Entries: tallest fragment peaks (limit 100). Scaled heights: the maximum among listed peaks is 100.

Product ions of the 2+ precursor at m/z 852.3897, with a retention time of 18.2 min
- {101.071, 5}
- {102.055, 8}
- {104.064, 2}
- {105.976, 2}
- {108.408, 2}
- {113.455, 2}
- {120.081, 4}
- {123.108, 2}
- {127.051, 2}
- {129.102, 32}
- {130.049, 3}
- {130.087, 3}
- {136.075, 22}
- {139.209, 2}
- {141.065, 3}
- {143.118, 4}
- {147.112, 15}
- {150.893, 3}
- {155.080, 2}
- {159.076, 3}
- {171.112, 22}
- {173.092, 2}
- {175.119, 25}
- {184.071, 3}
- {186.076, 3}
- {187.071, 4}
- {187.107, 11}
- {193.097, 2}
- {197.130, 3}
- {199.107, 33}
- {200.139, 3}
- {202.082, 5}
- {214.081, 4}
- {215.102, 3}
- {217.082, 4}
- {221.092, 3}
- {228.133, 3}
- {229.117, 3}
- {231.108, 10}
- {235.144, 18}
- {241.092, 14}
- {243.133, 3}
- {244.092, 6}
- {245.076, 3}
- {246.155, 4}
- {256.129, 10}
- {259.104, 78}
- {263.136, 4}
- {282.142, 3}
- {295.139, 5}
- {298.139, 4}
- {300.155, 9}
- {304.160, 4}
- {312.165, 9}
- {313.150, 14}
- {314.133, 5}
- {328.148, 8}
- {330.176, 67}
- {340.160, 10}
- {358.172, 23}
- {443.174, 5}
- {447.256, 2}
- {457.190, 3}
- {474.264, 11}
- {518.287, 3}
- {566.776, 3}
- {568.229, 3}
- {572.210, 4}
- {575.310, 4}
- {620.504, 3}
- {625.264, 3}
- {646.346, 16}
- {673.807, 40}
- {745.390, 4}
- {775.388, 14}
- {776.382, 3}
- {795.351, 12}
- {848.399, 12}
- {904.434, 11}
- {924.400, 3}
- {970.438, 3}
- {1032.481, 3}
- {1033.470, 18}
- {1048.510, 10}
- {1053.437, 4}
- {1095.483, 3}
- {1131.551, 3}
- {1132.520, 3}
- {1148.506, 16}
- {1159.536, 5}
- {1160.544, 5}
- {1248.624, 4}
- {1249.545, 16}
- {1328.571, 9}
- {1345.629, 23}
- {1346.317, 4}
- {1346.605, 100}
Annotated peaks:
175.119	y1
304.160	y2
474.264	y4
575.310	y5
646.346	y6
775.388	y7
904.434	y8
1033.470	y9
1148.506	y10
1249.545	y11
1346.605	y12
673.807	y12++
202.082	b3
259.104	b4
358.172	b5
1328.571	y12-H2O
127.051	b2-H2O
184.071	b3-H2O
241.092	b4-H2O
340.160	b5-H2O
231.108	a4
330.176	a5
141.065	internal-TG-H2O
143.118	internal-GL-CO
155.080	internal-AT-H2O
159.076	internal-TG
171.112	internal-GL
173.092	internal-AT
199.107	internal-PT
217.082	internal-TD
243.133	internal-LE
245.076	internal-DE
282.142	internal-GLE-H2O
300.155	internal-GLE
314.133	internal-PTD
443.174	internal-PTDE
102.055	Imm-E
Top candidate: SGGGVPTDEEQ[Deamidated]ATGLER (99%)
Monoisotopic mass: 1702.7646 Da | Precursor mass error: +0.2 ppm | Backbone bonds with an ion: 13 of 16 | Protein: Cytochrome c oxidase subunit 5B, mitochondrial (COX5B, P10606) | Taxon: Homo sapiens | Precursor neutral mass: 1702.765 Da

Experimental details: Sample: Homo sapiens. Sample conditions: run type: fraction series; material: post-mortem brain tissue; clinical group: dementia; fraction: ERLIC fraction 14. The fragments were produced by HCD.